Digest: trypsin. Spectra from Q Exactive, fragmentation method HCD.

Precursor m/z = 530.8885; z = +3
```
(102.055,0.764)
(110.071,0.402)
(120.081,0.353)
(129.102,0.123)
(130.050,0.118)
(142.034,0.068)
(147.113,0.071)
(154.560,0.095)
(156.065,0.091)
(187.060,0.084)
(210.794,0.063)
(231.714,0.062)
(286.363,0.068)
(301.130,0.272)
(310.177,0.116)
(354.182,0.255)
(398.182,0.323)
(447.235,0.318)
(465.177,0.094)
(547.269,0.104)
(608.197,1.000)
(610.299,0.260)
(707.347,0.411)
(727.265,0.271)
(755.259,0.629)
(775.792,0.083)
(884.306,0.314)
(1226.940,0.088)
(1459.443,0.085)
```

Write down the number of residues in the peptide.
12 amino acid residues.

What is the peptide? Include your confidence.
(pyro)-QDEHDFEPYHYK, near certain

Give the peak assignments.
ion	m/z
y1	147.11
y2	310.18
y3	447.24
y4	610.30
y5	707.35
y5++	354.18
b5	608.20
b6	755.26
b7	884.31
y1-H2O	129.10
a6	727.27
int. YH	301.13
int. PYH	398.18
imm(E)	102.06
imm(H)	110.07
imm(F)	120.08

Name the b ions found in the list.
b5, b6 and b7.

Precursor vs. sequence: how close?
The calculated m/z equals 530.8880; accordingly, the error equals +0.9 ppm.

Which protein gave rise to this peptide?
Uncharacterized protein (ANN_14358, A0ABQ8SWP1), residues 624 to 635 (shared; other genes: 2).

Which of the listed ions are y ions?
y1, y2, y3, y4 and y5.